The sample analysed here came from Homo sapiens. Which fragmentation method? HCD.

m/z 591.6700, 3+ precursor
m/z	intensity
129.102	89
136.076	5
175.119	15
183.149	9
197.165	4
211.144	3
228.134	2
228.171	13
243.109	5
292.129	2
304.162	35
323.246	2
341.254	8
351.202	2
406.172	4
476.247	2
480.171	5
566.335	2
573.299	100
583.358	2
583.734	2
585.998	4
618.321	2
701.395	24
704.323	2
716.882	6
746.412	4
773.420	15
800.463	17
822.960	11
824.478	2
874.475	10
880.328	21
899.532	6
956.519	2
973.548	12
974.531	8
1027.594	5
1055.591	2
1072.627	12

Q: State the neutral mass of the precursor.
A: Applying (m/z − 1.00728) × 3 yields 1771.988 Da.

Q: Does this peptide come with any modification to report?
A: No.

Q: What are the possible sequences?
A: KVINQYQVVKPTAER - confident

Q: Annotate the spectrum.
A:
573.299	y5
304.162	y2
701.395	y6
800.463	y7
175.119	y1
773.420	y13^2
228.171	b2
1072.627	b9
973.548	b8
822.960	y14^2
874.475	b7
341.254	b3
716.882	y12^2
899.532	y8
136.076	immonium Y
243.109	int(NQ)
1027.594	y9
585.998	precursor-NH3^3
746.412	b6
406.172	int(NQY)
211.144	b2-NH3
583.358	b5
476.247	y4
351.202	y6^2
323.246	b3-H2O
1055.591	b9-NH3
228.134	int(IN)
566.335	b5-NH3
292.129	int(QY)
956.519	b8-NH3

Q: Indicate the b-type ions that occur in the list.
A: b2, b3, b5, b6, b7, b8 and b9.

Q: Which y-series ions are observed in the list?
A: y1, y2, y4, y5, y6, y7, y8, y9, y12, y13 and y14.

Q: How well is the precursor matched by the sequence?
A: Calculation gives m/z 591.6721, hence an error of -3.5 ppm.